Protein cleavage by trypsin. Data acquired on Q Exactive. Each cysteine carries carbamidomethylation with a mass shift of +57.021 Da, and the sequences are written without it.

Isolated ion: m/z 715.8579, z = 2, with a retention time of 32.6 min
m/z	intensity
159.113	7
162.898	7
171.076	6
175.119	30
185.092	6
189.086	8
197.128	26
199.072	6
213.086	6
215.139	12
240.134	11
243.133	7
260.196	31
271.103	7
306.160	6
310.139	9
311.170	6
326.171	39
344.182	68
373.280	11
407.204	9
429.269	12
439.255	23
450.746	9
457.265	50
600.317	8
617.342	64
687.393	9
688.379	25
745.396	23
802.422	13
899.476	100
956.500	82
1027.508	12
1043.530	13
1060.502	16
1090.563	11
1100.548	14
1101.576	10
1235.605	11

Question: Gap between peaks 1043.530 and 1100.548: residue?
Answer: The gap amounts to 57.018; the matching residue is glycine (G) at residue mass 57.021.

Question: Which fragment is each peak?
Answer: [(175.119, "y1"), (306.160, "y2"), (407.204, "y3"), (617.342, "y5"), (688.379, "y6"), (745.396, "y7"), (802.422, "y8"), (899.476, "y9"), (956.500, "y10"), (1043.530, "y11"), (1100.548, "y12"), (600.317, "y5-NH3"), (159.113, "a2"), (197.128, "int(LT-H2O)"), (215.139, "int(LT)")]

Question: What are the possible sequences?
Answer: VSGSGSGPGGAPLTMR (confidence 99%)